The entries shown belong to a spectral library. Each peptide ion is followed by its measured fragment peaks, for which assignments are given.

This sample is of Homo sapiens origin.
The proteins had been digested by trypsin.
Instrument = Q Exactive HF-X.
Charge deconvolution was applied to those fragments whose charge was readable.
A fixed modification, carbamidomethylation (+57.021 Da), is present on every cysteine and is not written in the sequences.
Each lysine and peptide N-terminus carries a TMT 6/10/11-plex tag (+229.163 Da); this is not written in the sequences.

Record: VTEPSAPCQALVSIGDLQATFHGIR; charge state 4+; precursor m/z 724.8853
101.071 13 Q immonium
102.055 23 E immonium
110.072 20 H immonium
114.055 11
115.087 13
120.081 28 F immonium
136.076 15
173.129 13
175.120 28 y1
183.150 15
190.054 43
192.050 9
199.108 20
201.124 12
211.145 16
226.119 20
227.103 45
230.097 10
230.171 84 whole tag
240.099 15
241.083 21
243.099 28
248.182 12
258.092 17
259.094 58
275.118 10
301.245 9 a1
319.097 23
329.240 23 b1
345.226 13 y3
372.141 13
372.175 10
376.277 68
386.150 27 internal PCQ
429.200 12
430.288 10 b2
447.314 14
448.139 36
457.188 16 internal APCQ
505.320 48
559.331 44 b3
604.389 46
619.248 13
717.473 21
718.477 35
730.401 12 y6
743.416 27 b5
786.463 19 a6
801.439 22 y7
814.453 38 b6
887.579 11
888.583 30
915.466 21
929.497 15 y8
1042.585 12 y9
1181.734 10
1214.632 25 y11
1414.747 13 y13
1525.877 14
1757.963 11
1834.080 23
2017.074 12
2173.200 100
2173.346 12
Confidence: 99%